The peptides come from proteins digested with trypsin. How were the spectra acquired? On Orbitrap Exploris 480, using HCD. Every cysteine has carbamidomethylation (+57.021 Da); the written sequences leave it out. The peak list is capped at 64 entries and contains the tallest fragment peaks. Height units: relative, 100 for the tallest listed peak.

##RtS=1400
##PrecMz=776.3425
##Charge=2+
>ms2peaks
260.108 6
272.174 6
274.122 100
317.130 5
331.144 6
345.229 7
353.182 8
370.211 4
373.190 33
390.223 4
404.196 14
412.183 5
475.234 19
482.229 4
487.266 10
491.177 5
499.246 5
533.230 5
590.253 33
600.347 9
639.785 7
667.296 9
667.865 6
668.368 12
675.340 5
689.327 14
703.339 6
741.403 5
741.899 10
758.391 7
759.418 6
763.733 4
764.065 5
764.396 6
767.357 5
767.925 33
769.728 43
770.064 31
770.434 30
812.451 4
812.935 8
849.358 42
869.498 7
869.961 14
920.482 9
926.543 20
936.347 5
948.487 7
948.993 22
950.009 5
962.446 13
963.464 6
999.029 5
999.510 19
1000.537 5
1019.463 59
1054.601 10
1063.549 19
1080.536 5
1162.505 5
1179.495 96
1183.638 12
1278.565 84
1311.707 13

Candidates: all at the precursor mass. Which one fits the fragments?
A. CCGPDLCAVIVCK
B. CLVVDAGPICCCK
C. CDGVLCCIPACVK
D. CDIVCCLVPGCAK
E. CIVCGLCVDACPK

E. Matched b and y ions: 0 for A, 6 for B, 0 for C, 0 for D and 11 for E.

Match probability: 99%
Identified fragments: 274.122 is b2; 1179.495 is y10; 1278.565 is y11; 1019.463 is y9; 849.358 is y7; 373.190 is b3; 475.234 is y4; 404.196 is y3; 689.327 is y6; 962.446 is y8; 639.785 is y11++; 331.144 is internal-CGL; 260.108 is internal-VC; 491.177 is internal-CGLC; 317.130 is internal-VCG
Likely also present: QLQEQGVGLLGGTPR, charge 2, m/z 776.93; its peaks: 272.174 is y2; 370.211 is b3; 487.266 is y5; 600.347 is y6; 926.543 is y10; 1054.601 is y11; 1183.638 is y12; 1311.707 is y13